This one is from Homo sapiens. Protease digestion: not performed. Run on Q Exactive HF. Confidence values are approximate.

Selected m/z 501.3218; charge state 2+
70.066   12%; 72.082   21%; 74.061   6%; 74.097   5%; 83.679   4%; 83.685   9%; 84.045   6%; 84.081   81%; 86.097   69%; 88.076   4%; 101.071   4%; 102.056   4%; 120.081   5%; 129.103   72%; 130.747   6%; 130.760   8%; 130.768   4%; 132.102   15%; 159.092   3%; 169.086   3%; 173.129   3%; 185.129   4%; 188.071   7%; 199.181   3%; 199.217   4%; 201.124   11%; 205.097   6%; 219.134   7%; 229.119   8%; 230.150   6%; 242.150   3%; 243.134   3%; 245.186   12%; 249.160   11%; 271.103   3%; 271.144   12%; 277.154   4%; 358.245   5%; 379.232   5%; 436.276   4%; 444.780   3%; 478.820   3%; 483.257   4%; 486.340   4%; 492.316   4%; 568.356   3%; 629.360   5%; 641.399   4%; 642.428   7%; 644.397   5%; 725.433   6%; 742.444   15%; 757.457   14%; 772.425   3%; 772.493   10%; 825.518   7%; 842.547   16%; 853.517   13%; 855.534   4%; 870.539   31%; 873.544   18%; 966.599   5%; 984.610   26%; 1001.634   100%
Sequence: KTKKGVDLL
How sure: 99%
Modifications: none
Elemental formula: C45H84N12O13
Calculated monoisotopic mass: 1000.6281 Da
Bond coverage: 7 of 8
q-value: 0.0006
Protein match: Arf-GAP with SH3 domain, ANK repeat and PH domain-containing protein 1 (ASAP1, Q9ULH1)
Protein positions: 229-237
Precursor neutral mass: 1000.629 Da
Order taken from the database: G5-V6
Peak assignments:
132.10: y1
245.19: y2
644.40: y6
772.49: y7
873.54: y8
230.15: b2
358.25: b3
486.34: b4
642.43: b6
757.46: b7
379.23: b7^2+
870.54: b8
855.53: y8-18
853.52: b8-17
842.55: a8
492.32: parent-18^2+
1001.63: parent
72.08: imm(V)
74.06: imm(T)
84.08: imm(K-17)
86.10: imm(L/I)